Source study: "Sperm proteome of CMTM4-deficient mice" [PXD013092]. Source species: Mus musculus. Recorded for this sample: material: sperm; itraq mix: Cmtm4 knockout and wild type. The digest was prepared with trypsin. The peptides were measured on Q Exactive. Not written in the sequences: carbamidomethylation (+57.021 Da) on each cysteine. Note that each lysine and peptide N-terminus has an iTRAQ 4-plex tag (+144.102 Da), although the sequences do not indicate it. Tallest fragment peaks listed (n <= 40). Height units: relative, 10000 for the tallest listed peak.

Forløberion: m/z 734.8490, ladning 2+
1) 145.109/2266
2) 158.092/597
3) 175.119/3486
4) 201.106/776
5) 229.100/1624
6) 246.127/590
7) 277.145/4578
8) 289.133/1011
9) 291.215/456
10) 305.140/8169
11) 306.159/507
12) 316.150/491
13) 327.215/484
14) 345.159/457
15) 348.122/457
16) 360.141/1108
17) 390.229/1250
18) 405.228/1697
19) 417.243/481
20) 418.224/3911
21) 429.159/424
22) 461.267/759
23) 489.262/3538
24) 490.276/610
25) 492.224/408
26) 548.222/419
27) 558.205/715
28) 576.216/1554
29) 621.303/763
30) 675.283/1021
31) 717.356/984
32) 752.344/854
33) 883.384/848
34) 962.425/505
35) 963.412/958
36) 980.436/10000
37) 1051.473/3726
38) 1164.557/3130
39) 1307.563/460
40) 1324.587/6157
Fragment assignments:
y1	175.119
y2	306.159
y3	405.228
y5	621.303
y6	752.344
y7	883.384
y8	980.436
y9	1051.473
y10	1164.557
b1	305.140
b2	418.224
b3	489.262
b5	717.356
y1-NH3	158.092
y2-NH3	289.133
y8-H2O	962.425
y8-NH3	963.412
a1	277.145
a2	390.229
a3	461.267
internal PM-CO	201.106
internal PM	229.100
internal SEV	316.150
internal MSE	348.122
internal PMM	360.141
internal PMMSE	576.216
internal PMMSEV	675.283
tag ion	145.109
Candidate peptides: {"CLAPMMSEVMR": "99%"}
Chemical formula: C57[13C]3H105N16[15N]O17S4
Error: +0.4 ppm
Protein match: Trifunctional enzyme subunit alpha, mitochondrial (Hadha, Q8BMS1)
Residues: 550-560
Residues the ladder does not order: S7-E8